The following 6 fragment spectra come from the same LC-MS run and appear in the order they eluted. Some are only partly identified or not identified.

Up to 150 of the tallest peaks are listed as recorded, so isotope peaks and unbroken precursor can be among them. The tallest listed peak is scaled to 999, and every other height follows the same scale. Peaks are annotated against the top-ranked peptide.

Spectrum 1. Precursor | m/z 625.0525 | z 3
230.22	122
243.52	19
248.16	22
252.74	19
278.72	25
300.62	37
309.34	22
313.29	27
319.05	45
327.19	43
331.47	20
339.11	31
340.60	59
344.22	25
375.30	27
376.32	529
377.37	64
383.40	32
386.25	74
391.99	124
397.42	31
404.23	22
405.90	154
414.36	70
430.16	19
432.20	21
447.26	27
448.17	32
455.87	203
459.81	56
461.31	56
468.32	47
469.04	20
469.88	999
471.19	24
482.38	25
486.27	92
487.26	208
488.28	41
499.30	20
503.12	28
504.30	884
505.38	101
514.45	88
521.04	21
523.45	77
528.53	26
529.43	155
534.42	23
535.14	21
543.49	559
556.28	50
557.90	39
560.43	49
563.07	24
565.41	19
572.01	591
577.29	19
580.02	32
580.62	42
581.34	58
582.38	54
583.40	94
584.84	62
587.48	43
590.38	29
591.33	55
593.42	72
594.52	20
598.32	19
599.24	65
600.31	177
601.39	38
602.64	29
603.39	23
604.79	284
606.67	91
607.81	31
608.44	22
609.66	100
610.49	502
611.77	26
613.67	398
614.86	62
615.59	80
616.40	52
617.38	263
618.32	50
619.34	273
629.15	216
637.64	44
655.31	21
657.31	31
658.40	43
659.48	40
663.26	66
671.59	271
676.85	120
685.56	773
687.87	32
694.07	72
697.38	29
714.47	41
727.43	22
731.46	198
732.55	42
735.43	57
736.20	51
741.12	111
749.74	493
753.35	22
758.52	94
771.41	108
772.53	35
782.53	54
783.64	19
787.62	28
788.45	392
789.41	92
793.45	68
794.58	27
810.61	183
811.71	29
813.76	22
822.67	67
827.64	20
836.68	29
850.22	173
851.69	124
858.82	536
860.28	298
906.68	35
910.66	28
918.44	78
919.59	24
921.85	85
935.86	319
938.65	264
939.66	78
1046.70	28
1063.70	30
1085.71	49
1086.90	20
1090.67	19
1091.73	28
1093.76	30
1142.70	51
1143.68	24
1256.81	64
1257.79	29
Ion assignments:
mz,ion
376.32,y1
504.30,y2
617.38,y3
731.46,y4
788.45,y5
468.32,y6²⁺
1063.70,y7
386.25,b1
499.30,b2
600.31,b3
697.38,b4
810.61,b5
405.90,b5²⁺
938.65,b6
469.88,b6²⁺
1085.71,b7
543.49,b7²⁺
1142.70,b8
572.01,b8²⁺
629.15,b9²⁺
685.56,b10²⁺
749.74,b11²⁺
486.27,y2-H2O
487.26,y2-NH3
771.41,y5-NH3
583.40,b3-NH3
676.85,b10-NH3²⁺ or b10-H2O²⁺
619.34,precursor-H2O³⁺
377.37,y1 iso1
488.28,y2-NH3 iso1
505.38,y2 iso1
601.39,b3 iso1
618.32,y3 iso1
732.55,y4 iso1
772.53,y5-NH3 iso1
789.41,y5 iso1
811.71,b5 iso1
939.66,b6 iso1
1086.90,b7 iso1
1143.68,b8 iso1
Potential peptides:
1. [TMT6plex]-RLTPLQFGNLQK[TMT6plex] (confidence 99%)
Error: +0.3 ppm
Explained intensity: 53%
Bonds covered: 11 of 11
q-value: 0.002

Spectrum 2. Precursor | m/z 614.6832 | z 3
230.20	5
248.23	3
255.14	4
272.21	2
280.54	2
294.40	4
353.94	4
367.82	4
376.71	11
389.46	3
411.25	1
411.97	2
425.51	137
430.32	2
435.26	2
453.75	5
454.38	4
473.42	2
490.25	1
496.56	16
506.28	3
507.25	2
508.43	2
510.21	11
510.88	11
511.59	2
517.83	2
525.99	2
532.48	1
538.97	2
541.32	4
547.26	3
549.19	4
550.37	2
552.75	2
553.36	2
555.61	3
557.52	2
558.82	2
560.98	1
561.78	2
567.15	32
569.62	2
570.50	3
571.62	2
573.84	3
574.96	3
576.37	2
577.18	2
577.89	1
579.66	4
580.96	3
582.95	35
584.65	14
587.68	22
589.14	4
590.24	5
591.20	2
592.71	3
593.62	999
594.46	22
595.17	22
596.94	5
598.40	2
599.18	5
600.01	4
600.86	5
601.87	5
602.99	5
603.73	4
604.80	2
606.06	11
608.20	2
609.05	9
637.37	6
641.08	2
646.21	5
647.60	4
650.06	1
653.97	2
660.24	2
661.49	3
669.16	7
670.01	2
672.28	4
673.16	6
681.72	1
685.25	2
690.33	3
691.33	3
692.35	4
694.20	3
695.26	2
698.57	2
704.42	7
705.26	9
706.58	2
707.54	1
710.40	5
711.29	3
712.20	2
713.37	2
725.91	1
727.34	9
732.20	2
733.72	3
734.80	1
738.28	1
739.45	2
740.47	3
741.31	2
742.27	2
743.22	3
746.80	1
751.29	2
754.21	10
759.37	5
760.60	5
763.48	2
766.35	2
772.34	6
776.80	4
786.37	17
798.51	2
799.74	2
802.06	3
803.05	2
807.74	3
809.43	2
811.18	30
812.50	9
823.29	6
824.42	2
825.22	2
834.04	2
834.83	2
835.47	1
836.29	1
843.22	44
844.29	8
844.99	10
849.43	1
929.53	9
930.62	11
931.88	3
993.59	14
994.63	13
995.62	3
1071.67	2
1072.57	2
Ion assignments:
mz,ion
587.68,b1
425.51,b3²⁺
567.15,b6²⁺
595.17,b7²⁺
Potential peptides:
1. [TMT6plex]-K[TMT6plex]FDGILGM[Oxidation]AYPR (confidence 75%)
2. anything else (confidence 25%)

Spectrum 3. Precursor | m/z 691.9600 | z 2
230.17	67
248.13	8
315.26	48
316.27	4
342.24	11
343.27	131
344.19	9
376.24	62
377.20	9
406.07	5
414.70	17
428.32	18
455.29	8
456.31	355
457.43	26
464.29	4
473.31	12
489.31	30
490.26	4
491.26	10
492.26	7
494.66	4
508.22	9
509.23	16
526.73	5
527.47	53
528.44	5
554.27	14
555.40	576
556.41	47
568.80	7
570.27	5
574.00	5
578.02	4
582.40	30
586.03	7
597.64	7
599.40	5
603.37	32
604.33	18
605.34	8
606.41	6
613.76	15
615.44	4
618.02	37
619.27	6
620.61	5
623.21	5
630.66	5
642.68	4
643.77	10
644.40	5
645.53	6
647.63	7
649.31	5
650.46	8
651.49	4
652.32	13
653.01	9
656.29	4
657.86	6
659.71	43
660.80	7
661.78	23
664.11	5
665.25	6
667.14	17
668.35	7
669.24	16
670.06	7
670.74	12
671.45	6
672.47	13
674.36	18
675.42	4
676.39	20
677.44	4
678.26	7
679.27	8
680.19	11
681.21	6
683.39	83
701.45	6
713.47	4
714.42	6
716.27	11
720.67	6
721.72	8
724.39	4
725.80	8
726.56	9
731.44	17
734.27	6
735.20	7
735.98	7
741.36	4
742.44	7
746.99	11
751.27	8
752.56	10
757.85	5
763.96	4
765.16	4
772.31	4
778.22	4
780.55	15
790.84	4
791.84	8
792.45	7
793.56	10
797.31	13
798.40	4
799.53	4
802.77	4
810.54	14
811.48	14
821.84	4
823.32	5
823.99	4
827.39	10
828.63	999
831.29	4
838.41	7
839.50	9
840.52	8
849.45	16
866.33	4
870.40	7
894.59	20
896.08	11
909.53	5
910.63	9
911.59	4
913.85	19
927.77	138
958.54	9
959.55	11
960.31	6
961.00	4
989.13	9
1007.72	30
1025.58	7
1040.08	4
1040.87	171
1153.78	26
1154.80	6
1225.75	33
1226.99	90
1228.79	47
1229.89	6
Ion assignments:
mz,ion
376.24,y1
489.31,y2
603.37,y3
828.63,y5
927.77,y6
1040.87,y7
343.27,b1
456.31,b2
555.40,b3
894.59,b6
1007.72,b7
315.26,a1
527.47,a3
377.20,y1 iso1
457.43,b2 iso1
490.26,y2 iso1
556.41,b3 iso1
Potential peptides:
1. [TMT6plex]-ILVPQNLK[TMT6plex] (confidence 99%)
Error: -0.6 ppm
Explained intensity: 65%
Bonds covered: 6 of 7
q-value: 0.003

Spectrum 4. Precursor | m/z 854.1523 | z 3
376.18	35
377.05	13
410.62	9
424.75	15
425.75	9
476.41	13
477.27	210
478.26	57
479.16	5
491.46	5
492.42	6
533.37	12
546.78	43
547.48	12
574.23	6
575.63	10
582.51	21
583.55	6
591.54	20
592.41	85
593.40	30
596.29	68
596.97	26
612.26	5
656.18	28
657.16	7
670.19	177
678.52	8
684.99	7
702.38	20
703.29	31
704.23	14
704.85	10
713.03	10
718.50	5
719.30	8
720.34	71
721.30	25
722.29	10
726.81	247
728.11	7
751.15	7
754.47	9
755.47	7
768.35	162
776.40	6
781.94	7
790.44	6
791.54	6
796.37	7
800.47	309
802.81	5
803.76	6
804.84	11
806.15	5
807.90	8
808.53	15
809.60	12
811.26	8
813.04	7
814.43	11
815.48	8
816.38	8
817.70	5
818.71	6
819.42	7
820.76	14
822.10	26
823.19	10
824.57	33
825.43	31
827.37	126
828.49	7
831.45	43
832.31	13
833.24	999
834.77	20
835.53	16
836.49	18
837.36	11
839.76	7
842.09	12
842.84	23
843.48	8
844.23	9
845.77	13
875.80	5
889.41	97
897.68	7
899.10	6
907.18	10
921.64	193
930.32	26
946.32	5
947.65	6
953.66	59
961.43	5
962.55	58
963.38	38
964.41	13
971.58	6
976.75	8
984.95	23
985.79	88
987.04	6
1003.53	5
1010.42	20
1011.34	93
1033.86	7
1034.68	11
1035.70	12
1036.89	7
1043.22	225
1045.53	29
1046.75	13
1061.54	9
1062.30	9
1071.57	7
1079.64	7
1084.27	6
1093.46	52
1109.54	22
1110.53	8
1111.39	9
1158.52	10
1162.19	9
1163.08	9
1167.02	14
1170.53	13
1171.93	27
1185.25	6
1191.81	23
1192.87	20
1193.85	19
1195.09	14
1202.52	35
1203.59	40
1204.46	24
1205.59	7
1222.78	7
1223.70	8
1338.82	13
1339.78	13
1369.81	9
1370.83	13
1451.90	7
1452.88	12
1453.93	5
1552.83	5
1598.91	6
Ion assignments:
mz,ion
376.18,y1
477.27,y2
592.41,y3
720.34,y4
962.55,y6
1109.54,y7
1191.81,b6
596.29,b6²⁺
670.19,b7²⁺
726.81,b8²⁺
984.95,b12²⁺
703.29,y4-NH3
478.26,y2 iso1
593.40,y3 iso1
704.23,y4-NH3 iso1
721.30,y4 iso1
963.38,y6 iso1
1110.53,y7 iso1
1192.87,b6 iso1
Potential peptides:
1. [TMT6plex]-FNK[TMT6plex]PFVFLM[Oxidation]IEQN[Deamidated]TK[TMT6plex] (confidence 90%)
Error: -1.1 ppm
Explained intensity: 24%
Bonds covered: 8 of 14
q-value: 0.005

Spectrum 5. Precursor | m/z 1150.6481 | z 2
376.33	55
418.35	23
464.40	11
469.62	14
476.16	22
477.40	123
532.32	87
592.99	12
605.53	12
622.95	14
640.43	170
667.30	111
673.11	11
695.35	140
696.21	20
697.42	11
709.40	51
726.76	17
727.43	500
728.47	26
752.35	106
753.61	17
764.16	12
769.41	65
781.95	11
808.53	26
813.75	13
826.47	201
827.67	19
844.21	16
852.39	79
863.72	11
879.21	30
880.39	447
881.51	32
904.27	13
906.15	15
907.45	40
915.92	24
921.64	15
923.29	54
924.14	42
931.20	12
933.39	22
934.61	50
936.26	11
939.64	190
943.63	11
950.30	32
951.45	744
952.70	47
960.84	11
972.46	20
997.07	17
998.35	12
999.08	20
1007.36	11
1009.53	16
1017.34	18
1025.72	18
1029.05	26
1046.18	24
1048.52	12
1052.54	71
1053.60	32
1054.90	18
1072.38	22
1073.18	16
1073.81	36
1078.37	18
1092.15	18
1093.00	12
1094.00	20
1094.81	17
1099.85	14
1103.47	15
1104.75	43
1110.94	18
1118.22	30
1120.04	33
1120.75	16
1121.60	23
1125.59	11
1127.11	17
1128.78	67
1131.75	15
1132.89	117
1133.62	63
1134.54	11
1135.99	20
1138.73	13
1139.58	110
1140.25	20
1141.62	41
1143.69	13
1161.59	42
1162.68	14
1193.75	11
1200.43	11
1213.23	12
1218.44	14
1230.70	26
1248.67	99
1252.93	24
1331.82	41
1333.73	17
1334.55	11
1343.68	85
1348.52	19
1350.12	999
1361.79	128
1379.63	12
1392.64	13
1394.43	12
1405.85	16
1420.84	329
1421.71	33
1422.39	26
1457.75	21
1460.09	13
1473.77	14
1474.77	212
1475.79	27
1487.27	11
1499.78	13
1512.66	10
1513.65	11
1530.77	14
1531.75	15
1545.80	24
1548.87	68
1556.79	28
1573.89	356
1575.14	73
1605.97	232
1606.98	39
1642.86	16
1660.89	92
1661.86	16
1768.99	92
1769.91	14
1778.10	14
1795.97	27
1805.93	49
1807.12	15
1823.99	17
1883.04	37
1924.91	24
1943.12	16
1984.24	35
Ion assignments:
mz,ion
376.33,y1
477.40,y2
640.43,y3
727.43,y4
826.47,y5
939.64,y6
1052.54,y7
1139.58,y8
1420.84,y11
1548.87,y12
1605.97,y13
1768.99,y14
1883.04,y15
1984.24,y16
418.35,b2
532.32,b3
695.35,b4
752.35,b5
880.39,b6
951.45,b7
1161.59,b9
1248.67,b10
1361.79,b11
1474.77,b12
1573.89,b13
1660.89,b14
1924.91,b16
709.40,y4-H2O
808.53,y5-H2O
1121.60,y8-H2O
1331.82,y10-H2O
933.39,b7-H2O
1230.70,b10-H2O
1343.68,b11-H2O
1457.75,b12-NH3
1556.79,b13-NH3
1805.93,b15-H2O
667.30,a4
852.39,a6
1133.62,a9
1795.97,a15
1141.62,precursor-H2O²⁺
696.21,b4 iso1
728.47,y4 iso1
881.51,b6 iso1
1053.60,y7 iso1
1162.68,b9 iso1
1421.71,y11 iso1
1475.79,b12 iso1
1606.98,y13 iso1
1661.86,b14 iso1
1769.91,y14 iso1
1807.12,b15-H2O iso1
Potential peptides:
1. [TMT6plex]-STNYGQAPLSLLVSYTK[TMT6plex] (confidence 99%)
Error: -0.6 ppm
Explained intensity: 65%
Bonds covered: 15 of 16
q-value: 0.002

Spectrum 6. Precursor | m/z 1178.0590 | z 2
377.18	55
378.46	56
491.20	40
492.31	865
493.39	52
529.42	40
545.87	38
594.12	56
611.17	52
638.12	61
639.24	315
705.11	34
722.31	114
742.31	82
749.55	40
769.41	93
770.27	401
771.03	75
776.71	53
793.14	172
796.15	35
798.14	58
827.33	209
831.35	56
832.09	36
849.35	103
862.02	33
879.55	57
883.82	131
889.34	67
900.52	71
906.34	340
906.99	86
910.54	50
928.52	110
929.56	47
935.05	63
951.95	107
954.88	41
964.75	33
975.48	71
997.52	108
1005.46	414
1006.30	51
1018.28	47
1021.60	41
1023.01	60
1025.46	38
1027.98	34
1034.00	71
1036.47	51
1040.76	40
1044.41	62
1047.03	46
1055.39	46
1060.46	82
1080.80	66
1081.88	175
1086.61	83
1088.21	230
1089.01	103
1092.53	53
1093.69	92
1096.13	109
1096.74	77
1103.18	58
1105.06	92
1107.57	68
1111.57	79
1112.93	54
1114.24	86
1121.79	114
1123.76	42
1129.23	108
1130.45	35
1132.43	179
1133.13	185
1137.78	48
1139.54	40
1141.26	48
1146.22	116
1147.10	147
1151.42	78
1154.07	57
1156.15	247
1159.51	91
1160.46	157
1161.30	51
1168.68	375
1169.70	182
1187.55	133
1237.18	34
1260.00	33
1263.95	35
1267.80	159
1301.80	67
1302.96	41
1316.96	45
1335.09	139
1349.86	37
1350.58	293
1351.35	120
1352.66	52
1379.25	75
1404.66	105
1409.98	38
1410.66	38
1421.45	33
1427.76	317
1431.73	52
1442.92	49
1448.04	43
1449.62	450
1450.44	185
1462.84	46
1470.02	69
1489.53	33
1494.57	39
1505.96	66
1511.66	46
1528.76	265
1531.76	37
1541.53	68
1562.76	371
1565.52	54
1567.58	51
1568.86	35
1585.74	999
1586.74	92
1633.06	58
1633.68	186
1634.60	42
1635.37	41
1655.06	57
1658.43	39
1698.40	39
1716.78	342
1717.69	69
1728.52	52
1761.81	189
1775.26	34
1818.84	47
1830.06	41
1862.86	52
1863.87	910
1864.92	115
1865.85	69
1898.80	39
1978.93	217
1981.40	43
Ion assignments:
mz,ion
594.12,y5
722.31,y6
793.14,y7
906.34,y8
1005.46,y9
1168.68,y10
1267.80,y11
1427.76,y12
1528.76,y13
1585.74,y14
1716.78,y15
1863.87,y16
1978.93,y17
377.18,b1
492.31,b2
639.24,b3
770.27,b4
827.33,b5
928.52,b6
1088.21,b7
1187.55,b8
1350.58,b9
1449.62,b10
1562.76,b11
1633.68,b12
1761.81,b13
1862.86,b14
1410.66,y12-NH3
1511.66,y13-NH3
910.54,b6-H2O
1431.73,b10-H2O
742.31,a4
900.52,a6
1060.46,a7
1159.51,a8
929.56,b6 iso1
1006.30,y9 iso1
1089.01,b7 iso1
1169.70,y10 iso1
1450.44,b10 iso1
1586.74,y14 iso1
1634.60,b12 iso1
1717.69,y15 iso1
1864.92,y16 iso1
Potential peptides:
1. [TMT6plex]-FDFMGTC[Carbamidomethyl]VYVLAQTC[Carbamidomethyl]GTR (confidence 99%)
Error: -1.1 ppm
Explained intensity: 59%
Bonds covered: 14 of 17
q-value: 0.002

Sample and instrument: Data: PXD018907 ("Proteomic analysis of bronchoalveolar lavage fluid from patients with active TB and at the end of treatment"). Sampled organism(s): Homo sapiens. BALF supernatant filtered, concentrated, albumin/IgG depleted, acetone precipitated, FASP trypsin digestion, TMT 10-plex labelling, pooled, C18 StageTip high-pH fractionation (10 fractions); nanoLC C18, Orbitrap Fusion Lumos, positive DDA SPS-MS3. For digestion, trypsin was used. Spectra were acquired by CID fragmentation; the instrument was Orbitrap Fusion Lumos. Expect fragment mass errors of up to 0.5 m/z.